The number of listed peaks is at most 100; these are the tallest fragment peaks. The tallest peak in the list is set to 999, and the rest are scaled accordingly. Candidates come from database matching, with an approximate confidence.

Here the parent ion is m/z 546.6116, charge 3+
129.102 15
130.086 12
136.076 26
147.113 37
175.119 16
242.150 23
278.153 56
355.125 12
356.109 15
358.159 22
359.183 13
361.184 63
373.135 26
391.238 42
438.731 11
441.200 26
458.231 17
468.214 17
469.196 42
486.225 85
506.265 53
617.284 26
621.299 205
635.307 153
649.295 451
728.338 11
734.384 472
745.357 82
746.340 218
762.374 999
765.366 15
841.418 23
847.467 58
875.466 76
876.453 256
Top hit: AEREYIIQEDLMK (firm, 99%)
Modifications: none
Intensity explained: 90%
Bonds covered: 8 of 12
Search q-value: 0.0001
Precursor neutral mass: 1636.813 Da
Fragment ions: 147.113 (y1), 278.153 (y2), 391.238 (y3), 506.265 (y4), 635.307 (y5), 876.453 (y7), 438.731 (y7(2+)), 649.295 (b5), 762.374 (b6), 875.466 (b7), 129.102 (y1-H2O), 130.086 (y1-NH3), 746.340 (y6-NH3), 745.357 (b6-NH3), 621.299 (a5), 734.384 (a6), 847.467 (a7), 242.150 (internal-IQ), 355.125 (internal-QED-H2O), 358.159 (internal-EDL), 373.135 (internal-QED), 136.076 (Imm-Y)

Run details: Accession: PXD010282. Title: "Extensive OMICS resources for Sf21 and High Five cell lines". Organisms in this study: Spodoptera frugiperda and Trichoplusia ni. Experimental condition: strain: High Five; material: cells; extract: tryptic peptides, high pH reversed-phase prefractionated; method: MaxQuant Andromeda peak list, HCD FTMS. enzyme=trypsin. Processing: isotope clusters collapsed and converted to charge 1; other peaks left as measured.